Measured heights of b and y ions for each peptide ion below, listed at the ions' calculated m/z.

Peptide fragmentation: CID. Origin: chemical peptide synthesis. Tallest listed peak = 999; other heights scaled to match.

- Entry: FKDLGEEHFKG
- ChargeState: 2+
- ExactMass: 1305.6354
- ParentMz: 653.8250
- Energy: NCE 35
MZ	intensity	Annotation
204.13	40	y2
276.17	240	b2
351.20	110	y3
373.68	30	y6^2+
391.20	170	b3
478.73	40	b8^2+
488.26	140	y4
504.28	120	b4
516.24	20	y9^2+
552.26	120	b9^2+
561.30	50	b5
580.29	270	y10^2+
616.31	999	b10^2+
617.30	190	y5
690.35	100	b6
746.35	80	y6
803.37	450	y7
819.39	110	b7
916.45	350	y8
956.45	380	b8
1031.48	809	y9
1103.52	280	b9

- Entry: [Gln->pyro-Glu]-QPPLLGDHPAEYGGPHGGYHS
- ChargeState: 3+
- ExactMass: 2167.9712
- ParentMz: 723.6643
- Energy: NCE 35
MZ	intensity	Annotation
209.09	20	b2
243.11	30	y2
260.61	10	y5^2+
306.14	70	b3
329.14	10	y6^2+
377.67	30	y7^2+
406.17	20	y3
419.23	230	b4
421.21	20	b8^2+
434.69	30	y9^2+
463.19	40	y4
469.74	10	b9^2+
505.26	20	b10^2+
516.22	130	y10^2+
520.22	120	y5
532.31	120	b5
569.78	20	b11^2+
580.74	40	y11^2+
589.33	40	b6
616.26	40	y12^2+
651.31	50	b12^2+
657.27	110	y6
664.79	370	y13^2+
679.82	210	b13^2+
704.36	30	b7
708.33	80	b14^2+
733.32	170	y14^2+
754.33	70	y7
790.83	50	y15^2+
811.35	160	y8
819.34	999	y16^2+
825.39	90	b16^2+
841.42	80	b8
853.90	70	b17^2+
868.37	80	y9
875.88	280	y17^2+
882.41	40	b18^2+
932.42	90	y18^2+
938.47	10	b9
963.94	360	b19^2+
980.95	240	y19^2+
1009.51	20	b10
1031.43	40	y10
1032.47	50	b20^2+
1138.55	80	b11
1160.48	20	y11
1231.51	20	y12
1301.62	20	b12
1328.57	50	y13
1358.64	10	b13
1415.66	10	b14

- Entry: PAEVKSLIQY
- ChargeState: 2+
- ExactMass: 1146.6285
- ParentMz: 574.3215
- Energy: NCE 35
MZ	intensity	Annotation
169.10	60	b2
182.08	80	y1
298.14	240	b3
310.14	220	y2
397.21	320	b4
419.76	60	b8^2+
423.22	80	y3
483.78	999	b9^2+
525.30	130	b5
536.31	20	y4
612.34	30	b6
623.34	70	y5
725.42	180	b7
751.43	270	y6
838.50	799	b8
850.50	200	y7
966.56	180	b9
979.55	330	y8
1050.58	100	y9

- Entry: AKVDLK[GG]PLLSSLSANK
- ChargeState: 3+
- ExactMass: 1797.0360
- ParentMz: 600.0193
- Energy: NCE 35
MZ	intensity	Annotation
200.14	70	b2
261.16	40	y2
299.21	40	b3
332.19	50	y3
353.69	20	y7^2+
385.23	110	b6^2+
410.23	30	y8^2+
414.23	80	b4
419.22	230	y4
433.76	30	b7^2+
490.30	280	b8^2+
515.30	659	y10^2+
527.32	450	b5
532.31	220	y5
546.84	839	b9^2+
590.36	230	b10^2+
619.34	320	y6
633.87	120	b11^2+
636.37	180	y11^2+
690.42	120	b12^2+
692.91	80	y12^2+
706.37	999	y7
733.93	130	b13^2+
750.43	100	y13^2+
769.46	509	b6
799.96	400	y14^2+
819.46	350	y8
826.47	40	b15^2+
932.54	40	y9
979.59	60	b8
1029.59	230	y10
1092.68	30	b9